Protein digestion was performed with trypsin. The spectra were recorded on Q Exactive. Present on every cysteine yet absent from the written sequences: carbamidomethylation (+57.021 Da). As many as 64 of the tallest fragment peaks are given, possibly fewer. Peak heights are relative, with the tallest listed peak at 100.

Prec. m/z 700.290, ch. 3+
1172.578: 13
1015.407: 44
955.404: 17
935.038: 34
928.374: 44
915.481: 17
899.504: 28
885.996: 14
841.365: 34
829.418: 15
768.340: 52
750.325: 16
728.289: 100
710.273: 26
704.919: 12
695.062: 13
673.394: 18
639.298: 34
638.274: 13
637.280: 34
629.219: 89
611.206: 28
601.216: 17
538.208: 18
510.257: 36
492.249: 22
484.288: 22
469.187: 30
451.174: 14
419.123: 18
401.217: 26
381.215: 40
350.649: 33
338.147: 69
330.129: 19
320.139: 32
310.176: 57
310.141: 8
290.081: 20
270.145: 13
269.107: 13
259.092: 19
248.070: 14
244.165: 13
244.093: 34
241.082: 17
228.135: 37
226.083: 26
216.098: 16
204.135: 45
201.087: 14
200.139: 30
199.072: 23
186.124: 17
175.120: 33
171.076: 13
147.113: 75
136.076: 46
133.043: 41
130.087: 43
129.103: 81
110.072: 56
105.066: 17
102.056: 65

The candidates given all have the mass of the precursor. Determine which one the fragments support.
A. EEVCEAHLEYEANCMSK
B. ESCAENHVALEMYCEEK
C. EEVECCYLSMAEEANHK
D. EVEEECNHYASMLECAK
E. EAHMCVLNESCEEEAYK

Choice E (EAHMCVLNESCEEEAYK). b and y ions matched in the spectrum: 3 for A, 2 for B, 2 for C, 1 for D and 15 for E.

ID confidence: very strong
Fragment ions: [(147.113, "y1"), (310.176, "y2"), (381.215, "y3"), (510.257, "y4"), (639.298, "y5"), (768.340, "y6"), (928.374, "y7"), (1015.407, "y8"), (201.087, "b2"), (338.147, "b3"), (469.187, "b4"), (629.219, "b5"), (728.289, "b6"), (841.365, "b7"), (955.404, "b8"), (129.103, "y1-18"), (130.087, "y1-17"), (492.249, "y4-18"), (750.325, "y6-18"), (320.139, "b3-18"), (451.174, "b4-18"), (611.206, "b5-18"), (710.273, "b6-18"), (102.056, "a1"), (200.139, "int LN-28"), (216.098, "int NE-28"), (226.083, "int NE-18"), (228.135, "int LN"), (241.082, "int EE-18"), (244.093, "int NE"), (248.070, "int SC"), (259.092, "int EE"), (269.107, "int HM"), (290.081, "int CE"), (330.129, "int EEA"), (419.123, "int CEE"), (110.072, "H immonium"), (133.043, "C(cam) immonium"), (136.076, "Y immonium")]